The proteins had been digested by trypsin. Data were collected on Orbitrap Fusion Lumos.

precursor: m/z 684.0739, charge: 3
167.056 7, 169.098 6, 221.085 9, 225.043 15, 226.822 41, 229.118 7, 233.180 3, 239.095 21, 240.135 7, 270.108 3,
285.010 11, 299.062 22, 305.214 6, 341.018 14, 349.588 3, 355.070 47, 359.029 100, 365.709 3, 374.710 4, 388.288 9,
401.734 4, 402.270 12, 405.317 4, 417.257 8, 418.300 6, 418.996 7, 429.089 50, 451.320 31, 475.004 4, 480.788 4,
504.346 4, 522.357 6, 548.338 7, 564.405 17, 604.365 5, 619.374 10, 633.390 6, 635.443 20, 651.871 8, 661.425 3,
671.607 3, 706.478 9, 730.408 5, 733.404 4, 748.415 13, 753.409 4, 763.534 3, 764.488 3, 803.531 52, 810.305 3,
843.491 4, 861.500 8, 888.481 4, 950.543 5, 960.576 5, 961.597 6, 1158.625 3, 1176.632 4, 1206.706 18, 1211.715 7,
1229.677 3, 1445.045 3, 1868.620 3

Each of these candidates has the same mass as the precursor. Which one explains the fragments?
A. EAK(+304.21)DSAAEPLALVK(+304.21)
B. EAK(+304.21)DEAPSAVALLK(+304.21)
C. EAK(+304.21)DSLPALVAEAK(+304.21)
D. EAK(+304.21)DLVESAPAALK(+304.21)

Candidate D, EAK(+304.21)DLVESAPAALK(+304.21).

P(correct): 99%
Annotation: 240.135: internal APA | 305.214: tag ion | 365.709: b4-H2O²⁺ | 374.710: b4²⁺ | 402.270: y5²⁺ | 451.320: y1 | 480.788: b6²⁺ | 564.405: y2 | 619.374: internal AK(+304.21)D | 633.390: b3 | 635.443: y3 | 661.425: internal K(+304.21)DL | 706.478: y4 | 730.408: b4-H2O | 748.415: b4 | 803.531: y5 | 843.491: b5-H2O | 861.500: b5 | 960.576: b6 | 961.597: y7 | 1158.625: b8-H2O | 1229.677: b9-H2O